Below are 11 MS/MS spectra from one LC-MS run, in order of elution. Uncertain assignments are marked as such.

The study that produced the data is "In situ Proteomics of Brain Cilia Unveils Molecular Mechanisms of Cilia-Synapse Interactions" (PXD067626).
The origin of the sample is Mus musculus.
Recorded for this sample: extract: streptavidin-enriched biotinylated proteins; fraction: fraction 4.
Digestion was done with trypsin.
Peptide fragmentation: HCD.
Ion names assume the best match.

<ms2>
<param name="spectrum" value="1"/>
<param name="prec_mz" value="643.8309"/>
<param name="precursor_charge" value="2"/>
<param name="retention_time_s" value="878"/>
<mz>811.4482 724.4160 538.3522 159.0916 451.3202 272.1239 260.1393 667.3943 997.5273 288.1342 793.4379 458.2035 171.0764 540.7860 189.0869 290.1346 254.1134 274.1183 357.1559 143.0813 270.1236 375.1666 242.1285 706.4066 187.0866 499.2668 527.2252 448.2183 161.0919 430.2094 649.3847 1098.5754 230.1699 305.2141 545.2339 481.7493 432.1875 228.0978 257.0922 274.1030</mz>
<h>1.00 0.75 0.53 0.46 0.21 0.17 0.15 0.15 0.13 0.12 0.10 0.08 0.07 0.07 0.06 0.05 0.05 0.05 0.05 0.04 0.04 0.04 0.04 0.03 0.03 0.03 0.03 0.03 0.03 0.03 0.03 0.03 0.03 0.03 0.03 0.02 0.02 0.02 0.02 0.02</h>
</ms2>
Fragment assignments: {"159.0916": "immonium W", "161.0919": "a2", "171.0764": "b2-H2O", "189.0869": "b2", "260.1393": "int TW-CO", "270.1236": "int TW-H2O", "272.1239": "b3-H2O", "274.1030": "int SGE", "274.1183": "int WS", "288.1342": "int TW", "290.1346": "b3", "305.2141": "tag ion", "357.1559": "int STW-H2O", "375.1666": "int STW", "432.1875": "int TWSG", "451.3202": "y1", "458.2035": "b4-H2O", "499.2668": "y6++", "538.3522": "y2", "540.7860": "y7-H2O++", "545.2339": "b5-H2O", "649.3847": "y3-H2O", "667.3943": "y3", "706.4066": "y4-H2O", "724.4160": "y4", "793.4379": "y5-H2O", "811.4482": "y5", "997.5273": "y6", "1098.5754": "y7"}
Match: TSTWSGESK[+304.2071]
Est. probability: 0.99
Protein match: Nucleolin (Ncl, P09405)
Residues: 479-487

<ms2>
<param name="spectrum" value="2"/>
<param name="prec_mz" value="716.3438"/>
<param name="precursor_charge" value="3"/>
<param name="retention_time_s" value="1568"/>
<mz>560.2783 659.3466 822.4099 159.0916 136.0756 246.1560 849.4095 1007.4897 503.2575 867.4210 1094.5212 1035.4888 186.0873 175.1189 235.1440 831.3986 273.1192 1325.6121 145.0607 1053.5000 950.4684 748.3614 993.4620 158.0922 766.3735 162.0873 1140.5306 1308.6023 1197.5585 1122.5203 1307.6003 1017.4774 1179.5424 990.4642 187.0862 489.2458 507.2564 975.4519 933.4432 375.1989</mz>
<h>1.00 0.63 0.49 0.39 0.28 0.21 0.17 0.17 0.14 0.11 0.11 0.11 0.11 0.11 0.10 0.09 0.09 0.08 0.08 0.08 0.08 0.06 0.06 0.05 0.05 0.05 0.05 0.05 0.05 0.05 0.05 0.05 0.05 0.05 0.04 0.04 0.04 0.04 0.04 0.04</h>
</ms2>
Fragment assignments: {"158.0922": "y1-NH3", "175.1189": "y1", "849.4095": "b5-H2O", "867.4210": "b5", "975.4519": "y8-H2O", "993.4620": "y8", "1122.5203": "y9", "1179.5424": "y10"}
Match: [+304.2071]-QMTSDVGELVTEC[+57.0215]ESR picked at isotope +2
Est. probability: 0.80

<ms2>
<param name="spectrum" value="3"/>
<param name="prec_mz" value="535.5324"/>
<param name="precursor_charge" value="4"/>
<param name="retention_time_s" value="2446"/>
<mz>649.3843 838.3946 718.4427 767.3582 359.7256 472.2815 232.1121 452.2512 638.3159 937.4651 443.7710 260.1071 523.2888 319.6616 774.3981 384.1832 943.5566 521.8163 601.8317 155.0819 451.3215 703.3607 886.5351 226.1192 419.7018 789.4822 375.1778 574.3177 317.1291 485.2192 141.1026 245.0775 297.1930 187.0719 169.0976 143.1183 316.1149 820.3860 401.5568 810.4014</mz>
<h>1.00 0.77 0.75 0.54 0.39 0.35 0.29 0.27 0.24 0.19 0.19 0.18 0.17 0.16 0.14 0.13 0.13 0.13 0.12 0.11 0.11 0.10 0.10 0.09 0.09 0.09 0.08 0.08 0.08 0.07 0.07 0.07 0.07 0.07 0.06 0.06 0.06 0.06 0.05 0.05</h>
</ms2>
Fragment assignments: {"141.1026": "int PA-CO", "155.0819": "int GP", "169.0976": "int PA", "187.0719": "int AD", "226.1192": "int GPA", "232.1121": "int VC[+57.0215]-CO", "245.0775": "int DE", "260.1071": "int VC[+57.0215]", "316.1149": "int ADE", "317.1291": "int C[+57.0215]VG", "359.7256": "y4++", "443.7710": "y6++", "451.3215": "y1", "452.2512": "b1", "472.2815": "y7++", "521.8163": "y8++", "523.2888": "b2", "574.3177": "b3-CH4SO", "601.8317": "y9++", "638.3159": "b3", "703.3607": "b4-CH4SO", "718.4427": "y4", "767.3582": "b4", "774.3981": "b5-CH4SO", "789.4822": "y5", "810.4014": "a5", "820.3860": "b5-H2O", "838.3946": "b5", "886.5351": "y6", "937.4651": "b6", "943.5566": "y7"}
Match: [+304.2071]-M[+15.9949]ADEAVC[+57.0215]VGPAPT[-18.0106]SK[+304.2071]
Est. probability: 0.50
Also possible: [+304.2071]-M[+15.9949]ADEAVC[+57.0215]VGPAPTS[-18.0106]K[+304.2071] (confidence 0.35)
The fragments leave the site open.
Protein match: Propionyl-CoA carboxylase alpha chain, mitochondrial (Pcca, Q91ZA3)
Residues: 101-115

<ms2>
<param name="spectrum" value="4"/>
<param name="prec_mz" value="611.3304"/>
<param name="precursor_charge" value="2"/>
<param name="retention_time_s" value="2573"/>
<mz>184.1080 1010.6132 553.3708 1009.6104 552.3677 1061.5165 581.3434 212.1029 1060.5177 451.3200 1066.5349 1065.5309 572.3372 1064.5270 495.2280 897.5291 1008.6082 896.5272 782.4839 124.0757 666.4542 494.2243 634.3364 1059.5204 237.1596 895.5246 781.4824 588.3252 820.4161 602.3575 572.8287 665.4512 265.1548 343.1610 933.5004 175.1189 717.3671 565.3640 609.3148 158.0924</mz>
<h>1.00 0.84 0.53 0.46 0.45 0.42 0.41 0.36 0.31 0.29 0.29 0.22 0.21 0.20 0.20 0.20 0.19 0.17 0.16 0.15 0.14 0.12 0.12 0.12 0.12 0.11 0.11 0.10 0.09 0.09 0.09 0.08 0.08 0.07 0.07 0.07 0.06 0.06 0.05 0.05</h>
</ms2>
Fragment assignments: {"158.0924": "y1-NH3", "175.1189": "y1", "588.3252": "y5", "634.3364": "b3", "717.3671": "y6", "820.4161": "b4", "933.5004": "b5"}
Match: [+304.2071]-AEEWLGGR
Est. probability: 0.85
Protein match: Coronin-1A (Coro1a, O89053)
Residues: 376-383

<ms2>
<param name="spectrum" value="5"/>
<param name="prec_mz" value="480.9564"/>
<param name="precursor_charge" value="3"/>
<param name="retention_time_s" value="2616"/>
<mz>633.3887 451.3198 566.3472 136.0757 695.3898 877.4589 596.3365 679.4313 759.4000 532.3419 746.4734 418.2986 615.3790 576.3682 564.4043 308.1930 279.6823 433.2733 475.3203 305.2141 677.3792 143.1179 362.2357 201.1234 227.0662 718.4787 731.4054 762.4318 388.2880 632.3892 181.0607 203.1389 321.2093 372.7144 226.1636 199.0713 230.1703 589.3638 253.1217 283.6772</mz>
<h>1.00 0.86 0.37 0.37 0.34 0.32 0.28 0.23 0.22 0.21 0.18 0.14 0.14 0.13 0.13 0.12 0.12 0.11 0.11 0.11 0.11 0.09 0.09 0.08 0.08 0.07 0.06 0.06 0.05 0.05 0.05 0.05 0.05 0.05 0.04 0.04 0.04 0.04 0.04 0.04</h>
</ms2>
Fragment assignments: {"226.1636": "y1++", "283.6772": "y2++", "305.2141": "tag ion", "362.2357": "b1", "451.3198": "y1", "475.3203": "b2", "566.3472": "y2", "576.3682": "b3", "615.3790": "b4-H2O", "633.3887": "b4", "677.3792": "y3-H2O", "695.3898": "y3", "718.4787": "a5", "746.4734": "b5"}
Match: [+304.2071]-GITGIEDK[+304.2071]
Est. probability: 0.90

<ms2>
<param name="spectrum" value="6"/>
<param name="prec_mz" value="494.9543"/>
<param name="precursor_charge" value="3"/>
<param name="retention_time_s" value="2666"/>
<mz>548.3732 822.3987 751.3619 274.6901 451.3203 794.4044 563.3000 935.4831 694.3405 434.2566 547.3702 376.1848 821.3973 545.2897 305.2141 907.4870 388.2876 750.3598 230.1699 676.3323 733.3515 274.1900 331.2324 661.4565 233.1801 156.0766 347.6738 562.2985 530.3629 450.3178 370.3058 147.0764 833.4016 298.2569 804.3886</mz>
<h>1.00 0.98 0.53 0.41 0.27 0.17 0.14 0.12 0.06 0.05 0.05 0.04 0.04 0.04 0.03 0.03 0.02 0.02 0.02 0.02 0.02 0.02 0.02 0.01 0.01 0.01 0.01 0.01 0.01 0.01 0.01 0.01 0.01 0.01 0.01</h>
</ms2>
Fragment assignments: {"274.6901": "y2++", "305.2141": "tag ion", "331.2324": "y3++", "434.2566": "b1", "451.3203": "y1", "530.3629": "y2-H2O", "545.2897": "b2-H2O", "548.3732": "y2", "563.3000": "b2", "661.4565": "y3", "676.3323": "b3-H2O", "694.3405": "b3", "733.3515": "b4-H2O", "751.3619": "b4", "794.4044": "a5", "804.3886": "b5-H2O", "822.3987": "b5", "907.4870": "a6", "935.4831": "b6"}
Match: [+304.2071]-EEMGALPK[+304.2071]
Est. probability: 0.99
Protein match: STE20-like serine/threonine-protein kinase (Slk, O54988)
Residues: 722-729

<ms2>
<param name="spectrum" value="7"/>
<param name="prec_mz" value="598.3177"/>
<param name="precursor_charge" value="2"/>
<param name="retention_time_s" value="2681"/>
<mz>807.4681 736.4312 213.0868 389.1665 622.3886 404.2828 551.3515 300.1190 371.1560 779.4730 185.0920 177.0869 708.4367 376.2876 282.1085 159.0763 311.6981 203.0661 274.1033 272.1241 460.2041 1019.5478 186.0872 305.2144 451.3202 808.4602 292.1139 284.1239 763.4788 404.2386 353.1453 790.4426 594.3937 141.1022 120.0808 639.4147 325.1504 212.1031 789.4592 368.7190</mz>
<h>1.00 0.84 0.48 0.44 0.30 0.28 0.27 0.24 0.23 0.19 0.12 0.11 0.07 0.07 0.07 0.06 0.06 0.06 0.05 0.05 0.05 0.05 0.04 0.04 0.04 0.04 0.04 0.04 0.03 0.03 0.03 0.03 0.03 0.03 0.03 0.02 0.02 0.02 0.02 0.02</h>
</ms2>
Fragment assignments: {"120.0808": "immonium F", "159.0763": "y2-H2O", "177.0869": "y2", "185.0920": "int PD-CO", "186.0872": "int AN", "203.0661": "int DS", "213.0868": "int PD", "274.1033": "y3-H2O", "282.1085": "int PDS-H2O", "284.1239": "int APD", "292.1139": "y3", "300.1190": "int PDS", "305.2144": "tag ion", "371.1560": "y4-H2O", "376.2876": "a1", "389.1665": "y4", "404.2828": "b1", "460.2041": "y5", "551.3515": "b2", "594.3937": "a3", "622.3886": "b3", "708.4367": "a4", "736.4312": "b4", "779.4730": "a5", "789.4592": "b5-H2O", "790.4426": "b5-NH3", "807.4681": "b5", "1019.5478": "b7"}
Match: [+304.2071]-VFANAPDSA
Est. probability: 0.99
Protein match: ATP-dependent 6-phosphofructokinase, liver type (Pfkl, P12382)
Residues: 699-707

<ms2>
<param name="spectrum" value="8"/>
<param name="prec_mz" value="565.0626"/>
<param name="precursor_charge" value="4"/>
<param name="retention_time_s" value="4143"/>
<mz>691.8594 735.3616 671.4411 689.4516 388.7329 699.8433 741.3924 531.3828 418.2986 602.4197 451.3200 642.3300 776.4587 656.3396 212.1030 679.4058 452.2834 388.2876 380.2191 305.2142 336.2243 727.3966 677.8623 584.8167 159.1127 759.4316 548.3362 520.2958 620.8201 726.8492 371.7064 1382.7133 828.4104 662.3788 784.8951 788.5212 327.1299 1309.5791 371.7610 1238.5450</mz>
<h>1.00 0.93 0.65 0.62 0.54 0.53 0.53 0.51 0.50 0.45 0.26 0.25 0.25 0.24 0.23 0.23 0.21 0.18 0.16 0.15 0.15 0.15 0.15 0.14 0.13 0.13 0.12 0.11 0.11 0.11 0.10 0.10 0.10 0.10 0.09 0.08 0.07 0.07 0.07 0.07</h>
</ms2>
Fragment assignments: -
Match: unassigned

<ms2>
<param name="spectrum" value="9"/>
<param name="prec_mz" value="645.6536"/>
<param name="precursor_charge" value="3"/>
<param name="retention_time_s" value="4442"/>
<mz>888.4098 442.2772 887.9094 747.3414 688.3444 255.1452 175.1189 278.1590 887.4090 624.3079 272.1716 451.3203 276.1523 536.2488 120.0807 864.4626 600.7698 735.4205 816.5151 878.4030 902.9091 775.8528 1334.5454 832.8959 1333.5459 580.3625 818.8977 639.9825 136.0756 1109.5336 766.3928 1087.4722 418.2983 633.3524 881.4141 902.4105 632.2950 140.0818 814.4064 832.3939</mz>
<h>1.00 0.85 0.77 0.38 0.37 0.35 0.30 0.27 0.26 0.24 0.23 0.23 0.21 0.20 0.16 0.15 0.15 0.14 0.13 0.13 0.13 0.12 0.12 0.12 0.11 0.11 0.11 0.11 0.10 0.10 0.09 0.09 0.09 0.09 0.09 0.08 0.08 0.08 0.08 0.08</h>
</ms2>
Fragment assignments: -
Match: no reliable match

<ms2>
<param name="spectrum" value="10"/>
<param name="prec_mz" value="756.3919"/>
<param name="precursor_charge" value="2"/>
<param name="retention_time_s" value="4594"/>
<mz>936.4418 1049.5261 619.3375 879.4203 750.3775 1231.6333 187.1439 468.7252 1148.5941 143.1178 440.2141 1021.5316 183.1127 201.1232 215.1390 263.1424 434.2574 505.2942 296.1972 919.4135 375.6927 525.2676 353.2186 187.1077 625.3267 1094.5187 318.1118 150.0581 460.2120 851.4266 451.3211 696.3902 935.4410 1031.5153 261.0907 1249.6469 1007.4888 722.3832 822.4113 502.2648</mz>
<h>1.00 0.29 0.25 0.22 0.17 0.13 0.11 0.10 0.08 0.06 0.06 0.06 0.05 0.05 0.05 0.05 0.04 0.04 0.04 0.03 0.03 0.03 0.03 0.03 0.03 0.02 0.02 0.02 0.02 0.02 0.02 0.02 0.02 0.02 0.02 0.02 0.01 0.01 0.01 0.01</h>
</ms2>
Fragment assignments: {"150.0581": "y1", "183.1127": "int VT-H2O", "187.1439": "int TI-CO", "201.1232": "int VT", "215.1390": "int TI", "261.0907": "int ME", "263.1424": "y2", "318.1118": "int MEG", "434.2574": "b1", "505.2942": "b2", "619.3375": "b3", "722.3832": "a4", "750.3775": "b4", "851.4266": "a5", "879.4203": "b5", "919.4135": "b6-NH3", "936.4418": "b6", "1007.4888": "y9", "1021.5316": "a7", "1031.5153": "b7-H2O", "1049.5261": "b7", "1148.5941": "b8", "1231.6333": "b9-H2O", "1249.6469": "b9"}
Match: [+304.2071]-EANMEGIVTIM
Est. probability: 0.99
Protein match: Neural cell adhesion molecule 1 (Ncam1, P13595)
Residues: 555-565

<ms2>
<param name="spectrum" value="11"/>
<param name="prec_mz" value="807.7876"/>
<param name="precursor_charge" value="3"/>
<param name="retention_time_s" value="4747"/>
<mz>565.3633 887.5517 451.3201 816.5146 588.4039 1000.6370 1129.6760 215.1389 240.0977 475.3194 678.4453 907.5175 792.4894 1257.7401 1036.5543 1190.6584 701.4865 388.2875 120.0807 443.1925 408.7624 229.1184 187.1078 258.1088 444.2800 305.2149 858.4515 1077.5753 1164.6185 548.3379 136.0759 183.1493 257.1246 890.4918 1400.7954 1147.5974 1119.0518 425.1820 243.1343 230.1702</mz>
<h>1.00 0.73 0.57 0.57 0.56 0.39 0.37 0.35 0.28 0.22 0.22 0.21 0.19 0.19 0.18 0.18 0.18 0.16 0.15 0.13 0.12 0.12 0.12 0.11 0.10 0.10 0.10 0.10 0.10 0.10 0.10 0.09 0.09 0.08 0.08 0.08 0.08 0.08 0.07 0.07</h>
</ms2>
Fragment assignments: {"215.1389": "int LE-CO", "229.1184": "int LD", "240.0977": "int EQ-H2O", "243.1343": "int LE", "257.1246": "int QQ", "258.1088": "int EQ", "305.2149": "tag ion", "451.3201": "y1", "475.3194": "b2", "548.3379": "y2-NH3", "565.3633": "y2", "588.4039": "b3", "678.4453": "y3", "701.4865": "b4", "792.4894": "y4", "816.5146": "b5", "887.5517": "b6", "890.4918": "y5-NH3", "907.5175": "y5", "1000.6370": "b7", "1036.5543": "y6", "1129.6760": "b8", "1147.5974": "y7-NH3", "1164.6185": "y7", "1257.7401": "b9"}
Match: [+304.2071]-GIILDALEQQEDNINK[+304.2071]
Est. probability: 0.99
Protein match: PRA1 family protein 3 (Arl6ip5, Q8R5J9)
Residues: 163-178